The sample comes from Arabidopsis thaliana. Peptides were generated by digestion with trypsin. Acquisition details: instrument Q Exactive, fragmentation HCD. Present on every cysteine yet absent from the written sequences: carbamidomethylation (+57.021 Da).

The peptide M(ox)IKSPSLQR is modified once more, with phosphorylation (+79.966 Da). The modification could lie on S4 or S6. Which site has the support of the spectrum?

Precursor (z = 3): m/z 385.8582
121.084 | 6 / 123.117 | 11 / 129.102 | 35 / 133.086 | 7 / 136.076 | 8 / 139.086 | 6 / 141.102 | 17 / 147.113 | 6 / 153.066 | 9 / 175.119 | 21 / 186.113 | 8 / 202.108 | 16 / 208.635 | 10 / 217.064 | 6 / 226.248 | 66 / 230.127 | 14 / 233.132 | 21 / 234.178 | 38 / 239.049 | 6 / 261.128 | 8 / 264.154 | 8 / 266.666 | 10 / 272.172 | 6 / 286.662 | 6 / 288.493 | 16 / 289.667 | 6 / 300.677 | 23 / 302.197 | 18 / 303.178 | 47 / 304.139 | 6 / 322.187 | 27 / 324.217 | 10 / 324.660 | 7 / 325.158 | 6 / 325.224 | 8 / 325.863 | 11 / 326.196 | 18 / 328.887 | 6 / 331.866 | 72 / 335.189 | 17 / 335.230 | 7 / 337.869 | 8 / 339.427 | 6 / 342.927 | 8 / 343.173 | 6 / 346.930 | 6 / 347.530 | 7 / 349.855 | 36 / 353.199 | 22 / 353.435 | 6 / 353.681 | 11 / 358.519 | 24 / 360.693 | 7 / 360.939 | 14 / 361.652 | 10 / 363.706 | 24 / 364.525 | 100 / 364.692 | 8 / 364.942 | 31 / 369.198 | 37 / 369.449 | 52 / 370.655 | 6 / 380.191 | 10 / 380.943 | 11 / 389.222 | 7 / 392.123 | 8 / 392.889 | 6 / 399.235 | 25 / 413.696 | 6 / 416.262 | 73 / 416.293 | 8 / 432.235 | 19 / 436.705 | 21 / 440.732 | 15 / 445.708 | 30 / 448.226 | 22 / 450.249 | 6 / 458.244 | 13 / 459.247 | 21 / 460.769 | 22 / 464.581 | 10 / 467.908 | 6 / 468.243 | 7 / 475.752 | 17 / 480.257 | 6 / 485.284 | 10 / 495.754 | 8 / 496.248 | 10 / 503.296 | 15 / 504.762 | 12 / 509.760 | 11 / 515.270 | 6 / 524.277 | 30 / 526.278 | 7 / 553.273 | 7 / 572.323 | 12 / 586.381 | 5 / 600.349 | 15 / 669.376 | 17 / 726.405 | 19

Ion(s) y5++ at 300.677, y4+ at 503.296 and y5+ at 600.349: match for S4, no match for S6. The modification resides on S4; written in full, M(ox)IKS(ph)PSLQR.

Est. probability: 0.99
Annotation:
| m/z | ion |
|---|---|
| 175.119 | y1+ |
| 186.113 | b3-H2O++ |
| 208.635 | y3++ |
| 233.132 | a2+ |
| 261.128 | b2+ |
| 300.677 | y5++ |
| 303.178 | y2+ |
| 325.224 | b3-CH4SO+ |
| 335.189 | y6-H3PO4++ |
| 353.199 | p-H3PO4+++ |
| 361.652 | b6-H2O++ |
| 364.525 | p-CH4SO+++ |
| 370.655 | b6++ |
| 389.222 | b3+ |
| 399.235 | y3-NH3+ |
| 416.262 | y3+ |
| 448.226 | y7++ |
| 458.244 | b4-H3PO4+ |
| 485.284 | y4-H2O+ |
| 495.754 | y8-H2O++ |
| 496.248 | y8-NH3++ |
| 503.296 | y4+ |
| 504.762 | y8++ |
| 600.349 | y5+ |
| 669.376 | y6-H3PO4+ |